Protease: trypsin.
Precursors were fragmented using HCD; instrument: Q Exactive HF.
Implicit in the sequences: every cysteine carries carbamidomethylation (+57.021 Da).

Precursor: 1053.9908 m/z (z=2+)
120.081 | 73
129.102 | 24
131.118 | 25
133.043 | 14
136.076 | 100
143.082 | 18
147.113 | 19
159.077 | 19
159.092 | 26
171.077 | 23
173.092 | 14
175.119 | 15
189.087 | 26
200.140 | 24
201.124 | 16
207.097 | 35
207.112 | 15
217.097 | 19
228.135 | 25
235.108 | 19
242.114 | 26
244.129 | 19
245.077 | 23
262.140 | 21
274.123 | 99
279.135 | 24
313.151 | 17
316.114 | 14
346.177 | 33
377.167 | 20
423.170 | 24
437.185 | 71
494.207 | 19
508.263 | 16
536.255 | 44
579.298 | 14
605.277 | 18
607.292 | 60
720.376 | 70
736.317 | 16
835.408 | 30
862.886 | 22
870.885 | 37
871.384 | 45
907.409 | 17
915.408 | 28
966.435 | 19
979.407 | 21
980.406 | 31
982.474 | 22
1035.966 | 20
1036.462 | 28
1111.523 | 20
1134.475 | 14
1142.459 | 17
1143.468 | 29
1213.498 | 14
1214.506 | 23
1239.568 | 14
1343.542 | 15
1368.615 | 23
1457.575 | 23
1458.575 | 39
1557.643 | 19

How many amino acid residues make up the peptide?
A total of 19 residues.

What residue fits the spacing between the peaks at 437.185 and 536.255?
Observed 99.070, residue mass 99.068, matched to valine (V).

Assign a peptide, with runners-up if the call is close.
{"LCYVALDFEQEM[Oxidation]ATAAAST": "almost certain, 99%"}

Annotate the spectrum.
Imm-F (120.081) | Imm-C(cam) (133.043) | Imm-Y (136.076) | AA internal (143.082) | AS internal (159.077) | AT internal (173.092) | y2-H2O (189.087) | y2 (207.097) | ATA internal (244.129) | b2 (274.123) | CYV internal (423.170) | b3 (437.185) | CYVA internal (494.207) | a4 (508.263) | b4 (536.255) | a5 (579.298) | b5 (607.292) | b6 (720.376) | b7 (835.408) | y10-NH3 (979.407) | b8 (982.474) | b9 (1111.523) | b10 (1239.568) | b11 (1368.615)

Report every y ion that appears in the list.
y2.